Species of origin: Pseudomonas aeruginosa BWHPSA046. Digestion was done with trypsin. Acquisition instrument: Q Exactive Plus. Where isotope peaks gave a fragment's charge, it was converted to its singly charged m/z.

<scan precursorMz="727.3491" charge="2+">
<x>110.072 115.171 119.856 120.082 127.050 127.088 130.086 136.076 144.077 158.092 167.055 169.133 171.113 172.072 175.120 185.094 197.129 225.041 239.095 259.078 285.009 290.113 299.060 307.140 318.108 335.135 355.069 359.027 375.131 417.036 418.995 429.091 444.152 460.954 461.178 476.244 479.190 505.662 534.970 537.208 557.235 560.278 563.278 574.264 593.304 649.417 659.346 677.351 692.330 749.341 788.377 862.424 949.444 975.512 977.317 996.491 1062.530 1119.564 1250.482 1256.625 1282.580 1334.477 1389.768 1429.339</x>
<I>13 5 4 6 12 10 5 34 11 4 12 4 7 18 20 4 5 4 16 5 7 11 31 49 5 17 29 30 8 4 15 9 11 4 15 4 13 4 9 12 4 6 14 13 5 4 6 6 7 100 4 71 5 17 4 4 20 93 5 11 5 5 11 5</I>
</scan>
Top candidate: (cam)-NYGSLIGESTAER
Confidence: 85%
Monoisotopic mass: 1452.6845 Da | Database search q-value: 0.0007 | Species: Pseudomonas aeruginosa | Neutral mass: 1452.684 Da
Peak annotations:
136.08,Y immonium
144.08,a1+
158.09,y1-NH3+
171.11,IG internal
172.07,b1+
175.12,y1+
307.14,a2+
318.11,b2-NH3+
335.14,b2+
375.13,b3-NH3+
461.18,b4-H2O+
476.24,y4+
479.19,b4+
560.28,y11++
563.28,y5+
574.26,b5-H2O+
692.33,y6+
749.34,y7+
862.42,y8+
975.51,y9+
1062.53,y10+
1119.56,y11+